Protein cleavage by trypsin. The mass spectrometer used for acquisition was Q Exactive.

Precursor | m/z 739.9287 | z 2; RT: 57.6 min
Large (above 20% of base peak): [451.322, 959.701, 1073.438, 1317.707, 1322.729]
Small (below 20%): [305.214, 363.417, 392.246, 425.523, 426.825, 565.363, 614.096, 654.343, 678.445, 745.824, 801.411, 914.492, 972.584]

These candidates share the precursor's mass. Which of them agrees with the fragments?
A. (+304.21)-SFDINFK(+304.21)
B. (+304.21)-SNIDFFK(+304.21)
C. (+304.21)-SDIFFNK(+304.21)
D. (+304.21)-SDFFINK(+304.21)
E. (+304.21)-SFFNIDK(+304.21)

Answer: D ((+304.21)-SDFFINK(+304.21)).

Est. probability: 0.99
Assigned peaks: 451.32 is y(1) +K(+304.21), 565.36 is y(2) +N, 678.45 is y(3) +I, 972.58 is y(5) +FF, 392.25 is b(1) +(+304.21)-S, 654.34 is b(3) +DF, 801.41 is b(4) +F, 914.49 is b(5) +I, 305.21 is tag ion